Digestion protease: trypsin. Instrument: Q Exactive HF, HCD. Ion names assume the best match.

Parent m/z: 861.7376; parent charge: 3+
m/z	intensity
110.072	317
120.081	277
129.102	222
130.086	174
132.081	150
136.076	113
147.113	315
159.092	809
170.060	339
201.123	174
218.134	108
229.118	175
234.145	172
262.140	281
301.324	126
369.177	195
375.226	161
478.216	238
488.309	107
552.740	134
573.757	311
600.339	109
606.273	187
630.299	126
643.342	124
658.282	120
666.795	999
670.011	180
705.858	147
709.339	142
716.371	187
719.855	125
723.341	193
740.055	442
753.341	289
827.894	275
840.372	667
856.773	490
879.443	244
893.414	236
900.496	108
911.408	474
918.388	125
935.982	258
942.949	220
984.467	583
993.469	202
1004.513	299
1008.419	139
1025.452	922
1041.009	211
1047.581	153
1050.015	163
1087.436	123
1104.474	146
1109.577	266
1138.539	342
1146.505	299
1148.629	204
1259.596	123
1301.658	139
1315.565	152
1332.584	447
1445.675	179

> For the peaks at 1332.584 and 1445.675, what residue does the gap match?
It works out to 113.091, which fits leucine or isoleucine (L/I) (residue mass 113.084).

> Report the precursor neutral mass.
Multiplying (m/z − 1.00728) by 3 gives a neutral mass of 2582.191 Da.

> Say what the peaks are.
b11 2+: 666.795
y9: 1025.452
Imm-W: 159.092
y7: 840.372
y8: 911.408
b11: 1332.584
y10: 1138.539
y1: 147.113
y6: 753.341
Imm-F: 120.081
b14-H2O 2+: 827.894
y4: 478.216
y1-H2O: 129.102
b12 2+: 723.341
y5: 606.273
b12: 1445.675
internal DL: 229.118
internal DL-CO: 201.123
y1-NH3: 130.086
y2: 234.145
b11-NH3: 1315.565
b9: 1104.474
y9-NH3: 1008.419
b9 2+: 552.740
b11-NH3 2+: 658.282

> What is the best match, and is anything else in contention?
WPFDRSAEDLDLLNASFQDESK
Assignment confidence: high, 99%

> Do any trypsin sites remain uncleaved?
The count is 1, after R5.

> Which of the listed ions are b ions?
b9, b11 and b12.

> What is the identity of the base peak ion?
The signal at m/z 666.795 corresponds to b11 2+, namely the first 11 residues (WPFDRSAEDLD), charge 2+.